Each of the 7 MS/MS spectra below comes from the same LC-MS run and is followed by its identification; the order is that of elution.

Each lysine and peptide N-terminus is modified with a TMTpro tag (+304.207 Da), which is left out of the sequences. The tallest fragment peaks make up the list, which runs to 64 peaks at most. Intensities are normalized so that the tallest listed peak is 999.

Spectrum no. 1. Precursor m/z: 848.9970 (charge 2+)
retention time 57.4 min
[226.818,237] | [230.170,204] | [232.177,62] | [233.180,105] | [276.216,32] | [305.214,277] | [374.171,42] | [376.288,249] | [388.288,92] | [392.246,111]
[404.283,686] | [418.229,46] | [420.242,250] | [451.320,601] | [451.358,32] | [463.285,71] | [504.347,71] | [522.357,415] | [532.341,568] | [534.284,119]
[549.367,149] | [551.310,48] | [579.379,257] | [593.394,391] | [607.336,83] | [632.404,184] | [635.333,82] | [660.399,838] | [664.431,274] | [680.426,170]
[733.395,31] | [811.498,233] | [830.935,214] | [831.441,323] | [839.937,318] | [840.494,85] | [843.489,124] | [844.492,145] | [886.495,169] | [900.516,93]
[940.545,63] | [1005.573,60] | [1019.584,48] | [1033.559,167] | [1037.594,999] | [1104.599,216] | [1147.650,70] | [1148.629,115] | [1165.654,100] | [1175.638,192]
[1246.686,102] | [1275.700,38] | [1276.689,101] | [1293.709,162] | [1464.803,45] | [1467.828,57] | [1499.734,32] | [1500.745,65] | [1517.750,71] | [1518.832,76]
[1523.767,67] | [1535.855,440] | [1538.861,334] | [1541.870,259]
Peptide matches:
1. VQQPEFAAAK (prob. 99%)
Theoretical neutral mass: 1695.9805 Da; Measured neutral mass: 1695.979 Da
Peak labels:
cleaved tag	305.21
internal PEF	374.17
a1	376.29
b1	404.28
y1	451.32
a2	504.35
y2	522.36
b2	532.34
y3	593.39
a3	632.40
b3	660.40
y4	664.43
y5	811.50
b5	886.50
y6	940.55
a6	1005.57
y7-18	1019.58
b6	1033.56
y7	1037.59
b7	1104.60
y8-18	1147.65
y8-17	1148.63
y8	1165.65
b8	1175.64
y9-18	1275.70
y9-17	1276.69
y9	1293.71

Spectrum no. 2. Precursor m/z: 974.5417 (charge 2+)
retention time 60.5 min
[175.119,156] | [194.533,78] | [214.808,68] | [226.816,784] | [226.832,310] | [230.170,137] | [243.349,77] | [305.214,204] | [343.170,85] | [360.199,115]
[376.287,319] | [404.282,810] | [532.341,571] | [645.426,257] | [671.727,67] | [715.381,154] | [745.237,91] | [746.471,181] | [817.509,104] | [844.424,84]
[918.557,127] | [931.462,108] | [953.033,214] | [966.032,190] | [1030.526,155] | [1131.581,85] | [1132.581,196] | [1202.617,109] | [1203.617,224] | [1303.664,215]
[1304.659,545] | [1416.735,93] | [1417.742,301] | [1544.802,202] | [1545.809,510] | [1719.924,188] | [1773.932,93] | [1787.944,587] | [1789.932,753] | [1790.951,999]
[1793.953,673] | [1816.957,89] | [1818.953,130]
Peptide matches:
1. VQLTATVSENQLGQR (prob. 99%)
Theoretical neutral mass: 1947.0710 Da; Measured neutral mass: 1947.069 Da
Peak labels:
y1	175.12
cleaved tag	305.21
y3-17	343.17
y3	360.20
a1	376.29
b1	404.28
b2	532.34
b3	645.43
y6	715.38
b4	746.47
b5	817.51
y7	844.42
b6	918.56
y8	931.46
p-17(2+)	966.03
y9	1030.53
y10	1131.58
y11	1202.62
y12	1303.66
y13	1416.74
y14	1544.80

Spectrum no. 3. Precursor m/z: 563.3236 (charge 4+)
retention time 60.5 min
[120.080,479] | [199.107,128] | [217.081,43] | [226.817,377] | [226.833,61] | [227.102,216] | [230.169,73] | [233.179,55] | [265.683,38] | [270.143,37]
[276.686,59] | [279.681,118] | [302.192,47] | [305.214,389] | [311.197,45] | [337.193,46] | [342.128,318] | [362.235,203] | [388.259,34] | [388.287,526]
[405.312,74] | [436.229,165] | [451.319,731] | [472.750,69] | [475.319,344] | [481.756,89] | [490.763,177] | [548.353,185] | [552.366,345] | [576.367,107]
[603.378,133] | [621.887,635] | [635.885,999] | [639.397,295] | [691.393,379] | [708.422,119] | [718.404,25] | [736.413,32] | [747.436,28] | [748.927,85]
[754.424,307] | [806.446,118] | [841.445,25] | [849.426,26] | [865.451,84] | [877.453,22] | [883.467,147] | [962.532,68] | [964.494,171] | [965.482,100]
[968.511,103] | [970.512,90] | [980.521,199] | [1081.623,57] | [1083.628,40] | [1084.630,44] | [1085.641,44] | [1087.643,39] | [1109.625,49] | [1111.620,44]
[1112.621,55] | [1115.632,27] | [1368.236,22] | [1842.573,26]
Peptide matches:
1. GLTDKFPEDSTK (prob. 99%)
Theoretical neutral mass: 2249.2725 Da; Measured neutral mass: 2249.265 Da
Peak labels:
immonium F	120.08
internal PE-28	199.11
internal TD	217.08
internal PE	227.10
y2(2+)	276.69
cleaved tag	305.21
y3-18(2+)	311.20
internal PED	342.13
b1	362.24
y1	451.32
b2	475.32
y6-18(2+)	481.76
y6(2+)	490.76
y2	552.37
b3	576.37
b6(2+)	635.89
y3	639.40
b4	691.39
y4-18	736.41
b8(2+)	748.93
y4	754.42
b9(2+)	806.45
b10-17(2+)	841.45
y5-18	865.45
y5	883.47
y6	980.52

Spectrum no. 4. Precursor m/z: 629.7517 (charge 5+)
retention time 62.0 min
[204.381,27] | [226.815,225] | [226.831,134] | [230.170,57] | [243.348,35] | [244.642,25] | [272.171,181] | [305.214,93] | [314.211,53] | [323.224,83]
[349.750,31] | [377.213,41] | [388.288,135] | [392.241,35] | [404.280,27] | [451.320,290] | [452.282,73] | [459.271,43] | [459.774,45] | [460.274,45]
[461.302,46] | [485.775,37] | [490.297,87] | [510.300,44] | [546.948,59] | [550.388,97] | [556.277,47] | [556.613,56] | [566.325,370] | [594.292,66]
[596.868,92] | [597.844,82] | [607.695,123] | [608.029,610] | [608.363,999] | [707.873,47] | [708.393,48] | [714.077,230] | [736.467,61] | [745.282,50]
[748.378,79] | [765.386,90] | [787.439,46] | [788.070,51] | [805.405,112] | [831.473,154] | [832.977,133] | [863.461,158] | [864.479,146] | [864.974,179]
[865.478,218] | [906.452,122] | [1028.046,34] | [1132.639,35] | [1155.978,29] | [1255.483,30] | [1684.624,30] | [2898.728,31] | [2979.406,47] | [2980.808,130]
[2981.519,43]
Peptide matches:
1. FNPPKVEGKDDVTGEELTTR (prob. 90%)
Theoretical neutral mass: 3143.7284 Da; Measured neutral mass: 3143.722 Da
Peak labels:
cleaved tag	305.21
y3	377.21
b1	452.28
y4	490.30
b2	566.33
b5(2+)	596.87
b11(3+)	714.08
y6	748.38
y7	805.41
y8	906.45

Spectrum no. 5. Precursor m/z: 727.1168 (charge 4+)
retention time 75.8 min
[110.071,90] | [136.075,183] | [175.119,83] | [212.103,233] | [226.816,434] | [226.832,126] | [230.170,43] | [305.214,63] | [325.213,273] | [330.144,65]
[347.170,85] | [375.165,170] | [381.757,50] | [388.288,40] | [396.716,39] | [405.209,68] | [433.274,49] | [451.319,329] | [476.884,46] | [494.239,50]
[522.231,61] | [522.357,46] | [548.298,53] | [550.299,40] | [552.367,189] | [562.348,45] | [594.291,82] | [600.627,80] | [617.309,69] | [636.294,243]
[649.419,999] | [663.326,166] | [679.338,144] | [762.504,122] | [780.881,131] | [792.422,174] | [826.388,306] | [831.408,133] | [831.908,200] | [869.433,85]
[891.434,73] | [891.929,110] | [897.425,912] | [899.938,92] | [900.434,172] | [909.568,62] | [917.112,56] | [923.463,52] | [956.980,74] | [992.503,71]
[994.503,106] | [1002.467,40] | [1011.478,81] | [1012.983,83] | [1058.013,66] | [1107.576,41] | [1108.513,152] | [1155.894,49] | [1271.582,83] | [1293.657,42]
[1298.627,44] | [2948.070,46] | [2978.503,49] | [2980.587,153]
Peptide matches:
1. MNELMALHTGQSLEQIERDTER (prob. 90%)
Theoretical neutral mass: 2904.4394 Da; Measured neutral mass: 2904.438 Da
Peak labels:
immonium H	110.07
y1	175.12
cleaved tag	305.21
y3	405.21
b2	550.30
b3	679.34
y13(2+)	780.88
b4	792.42
y14(2+)	831.41
y14(2+)+i	831.91
y15-17(2+)	891.43
y15-17(2+)+i	891.93
y15(2+)	899.94
y15(2+)+i	900.43
b5	923.46
b6	994.50
b7	1107.58
Probable second peptide in the scan: QDDYAPNYFLPTK (3+, m/z 727.39): y1 451.32, b2 548.30, y2 552.37, y3 649.42, b3 663.33, y4 762.50, b4 826.39, b5 897.43, y5 909.57, b8 1271.58

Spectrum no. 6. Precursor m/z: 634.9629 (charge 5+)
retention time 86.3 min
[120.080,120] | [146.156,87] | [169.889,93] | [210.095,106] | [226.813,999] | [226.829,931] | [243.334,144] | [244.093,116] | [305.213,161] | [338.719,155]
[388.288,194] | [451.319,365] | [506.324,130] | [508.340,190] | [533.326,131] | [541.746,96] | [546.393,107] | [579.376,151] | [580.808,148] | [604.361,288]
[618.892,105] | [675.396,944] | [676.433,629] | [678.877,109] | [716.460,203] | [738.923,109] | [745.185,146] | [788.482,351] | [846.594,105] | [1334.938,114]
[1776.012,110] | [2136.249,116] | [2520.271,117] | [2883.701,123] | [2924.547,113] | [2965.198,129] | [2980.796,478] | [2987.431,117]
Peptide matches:
1. LDAALQDEVAASEGFLKQPAGK (prob. 90%)
Theoretical neutral mass: 3169.7805 Da; Measured neutral mass: 3169.778 Da
Peak labels:
immonium F	120.08
cleaved tag	305.21
y4(2+)	338.72
y1	451.32
y2	508.34
b2	533.33
y3	579.38
b3	604.36
y6(2+)	618.89
b4	675.40
y4	676.43
b5	788.48

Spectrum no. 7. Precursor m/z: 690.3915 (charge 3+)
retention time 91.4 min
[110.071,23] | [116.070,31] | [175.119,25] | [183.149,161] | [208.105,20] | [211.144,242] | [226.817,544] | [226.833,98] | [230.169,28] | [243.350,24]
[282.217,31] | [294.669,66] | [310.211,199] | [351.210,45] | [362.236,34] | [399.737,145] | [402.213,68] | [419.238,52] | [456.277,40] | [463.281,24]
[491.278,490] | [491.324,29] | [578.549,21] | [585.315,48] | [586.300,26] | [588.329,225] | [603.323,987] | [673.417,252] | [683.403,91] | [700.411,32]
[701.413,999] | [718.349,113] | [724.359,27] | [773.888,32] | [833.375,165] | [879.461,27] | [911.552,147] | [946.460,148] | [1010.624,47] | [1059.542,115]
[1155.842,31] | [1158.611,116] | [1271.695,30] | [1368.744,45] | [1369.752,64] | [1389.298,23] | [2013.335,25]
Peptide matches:
1. GEPIPLVLLDDPSPFR (prob. 99%)
Theoretical neutral mass: 2068.1529 Da; Measured neutral mass: 2068.153 Da
Peak labels:
y1	175.12
internal PI-28	183.15
internal PI	211.14
internal PLV	310.21
b1	362.24
y3-17	402.21
y3	419.24
a2	463.28
b2	491.28
y5-18	585.32
y5-17	586.30
b3	588.33
y5	603.32
a4	673.42
b4-18	683.40
b4	701.41
y6	718.35
y7	833.38
b6	911.55
y8	946.46
b7	1010.62
y9	1059.54
y10	1158.61
y11	1271.70
y12	1368.74
y12+i	1369.75

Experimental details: Protease used: trypsin. The peptides were measured on Orbitrap Fusion Lumos.